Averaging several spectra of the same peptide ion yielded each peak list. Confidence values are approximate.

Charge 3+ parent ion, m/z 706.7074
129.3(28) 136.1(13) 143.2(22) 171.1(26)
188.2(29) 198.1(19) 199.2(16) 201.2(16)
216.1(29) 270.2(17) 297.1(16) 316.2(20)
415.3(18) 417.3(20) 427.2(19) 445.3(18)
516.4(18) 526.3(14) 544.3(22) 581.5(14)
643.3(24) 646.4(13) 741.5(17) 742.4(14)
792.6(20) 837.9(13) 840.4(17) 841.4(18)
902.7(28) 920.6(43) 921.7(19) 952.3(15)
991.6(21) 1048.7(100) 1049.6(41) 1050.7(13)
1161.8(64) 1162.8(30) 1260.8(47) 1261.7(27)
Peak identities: a2 (188.2) | b2-H2O (198.1) | b2 (216.1) | b3-H2O (297.1) | y4 (417.3) | b4-NH3 (427.2) | y5 (516.4) | y12++ (581.5) | y7 (792.6) | y17++ (837.9) | b8-H2O (840.4) | b8-NH3 (841.4) | y18++ (902.7) | y9 (920.6) | y9 isotope (921.7) | y19++ (952.3) | y10 (991.6) | y11 (1048.7) | y11 isotope (1049.6) | y12 (1161.8) | y12 isotope (1162.8) | y13 (1260.8) | y13 isotope (1261.7)
Best match: NTVEDEAVVLGAGAFEVAAKK
ID confidence: almost certain, 99%
Modifications: none
Formula: C93H152N24O32
Calculated mass: 2117.1004 Da
Intensity explained: 68%
Order not fixed by the main ion series: N1-T2, D5-V8, G13-A14, F15-E16, A18-K21

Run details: The sample analysed here came from Zea mays. Ion dissociation was performed by HCD. Expect fragment mass errors of up to 0.5 m/z.